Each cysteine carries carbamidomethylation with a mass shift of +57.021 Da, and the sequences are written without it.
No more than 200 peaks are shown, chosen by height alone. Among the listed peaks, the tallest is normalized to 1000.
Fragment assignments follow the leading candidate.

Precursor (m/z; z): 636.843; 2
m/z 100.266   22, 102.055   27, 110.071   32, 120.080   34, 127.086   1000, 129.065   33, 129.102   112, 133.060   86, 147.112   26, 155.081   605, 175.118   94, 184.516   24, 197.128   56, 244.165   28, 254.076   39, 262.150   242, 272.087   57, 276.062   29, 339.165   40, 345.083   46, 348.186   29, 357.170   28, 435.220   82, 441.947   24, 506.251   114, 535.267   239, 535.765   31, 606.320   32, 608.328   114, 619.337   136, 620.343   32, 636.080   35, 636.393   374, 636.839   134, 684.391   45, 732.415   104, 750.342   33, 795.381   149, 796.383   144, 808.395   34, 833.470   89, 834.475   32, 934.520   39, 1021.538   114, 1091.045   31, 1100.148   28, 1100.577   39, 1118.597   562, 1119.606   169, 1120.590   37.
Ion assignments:
a2	127.09
y1-H2O	129.10
y1	147.11
b2	155.08
b4	339.17
y3	348.19
y4	435.22
y5	506.25
y12++	608.33
y6	619.34
y6 iso1	620.34
precursor++	636.84
y7	732.42
y8	833.47
y8 iso1	834.48
y9	934.52
y10	1021.54
y11-H2O	1100.58
y11	1118.60
y11 iso1	1119.61
Proposed peptides:
  GPPSTTILASSNK 99%
Modifications: none; Molecular formula: C54H93N15O20; Calculated monoisotopic mass: 1271.6721 Da; Explained intensity: 63%; Observed mass: 1271.671 Da; Residues whose order the peaks leave open: S11-N12

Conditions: Biological source: Homo sapiens. The sample: material: urine; method: MStern blot, Q Exactive, 75 min gradient, DDA. Peptide fragmentation: HCD.